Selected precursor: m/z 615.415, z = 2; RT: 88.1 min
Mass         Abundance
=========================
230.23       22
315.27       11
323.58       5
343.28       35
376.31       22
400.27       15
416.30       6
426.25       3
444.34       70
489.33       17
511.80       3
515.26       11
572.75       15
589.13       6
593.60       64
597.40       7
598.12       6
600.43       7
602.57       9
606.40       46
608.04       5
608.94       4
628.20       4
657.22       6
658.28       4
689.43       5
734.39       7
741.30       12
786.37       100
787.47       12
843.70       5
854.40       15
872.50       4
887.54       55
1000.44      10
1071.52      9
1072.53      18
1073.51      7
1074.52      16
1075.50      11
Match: [+229.1629]-LTPSILK[+229.1629] (confident, 98%)
Modified residues: a TMT 6/10/11-plex tag on the N-terminus and a TMT 6/10/11-plex tag on K7; Chemical formula: C52[13C]8H106N10[15N]2O14; Monoisotopic mass: 1228.8161 Da; Intensity explained: 62%; Bonds covered: 6 of 6; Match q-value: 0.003; Observed mass: 1228.815 Da
Annotation: [(315.27, "a1"), (343.28, "b1"), (376.31, "y1"), (416.30, "a2"), (426.25, "b2-H2O"), (444.34, "b2"), (489.33, "y2"), (600.43, "a4"), (602.57, "y3"), (606.40, "prec-H2O++"), (628.20, "b4"), (689.43, "y4"), (741.30, "b5"), (786.37, "y5"), (787.47, "y5 isotope"), (854.40, "b6"), (887.54, "y6")]

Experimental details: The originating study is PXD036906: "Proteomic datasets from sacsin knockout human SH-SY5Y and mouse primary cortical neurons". Sample: Mus musculus. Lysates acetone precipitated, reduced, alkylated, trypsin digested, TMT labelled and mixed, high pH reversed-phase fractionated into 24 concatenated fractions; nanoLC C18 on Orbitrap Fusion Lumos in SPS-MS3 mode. Proteins were cut into peptides with trypsin. How were the ions fragmented? By CID. Expect fragment mass errors of up to 0.5 m/z.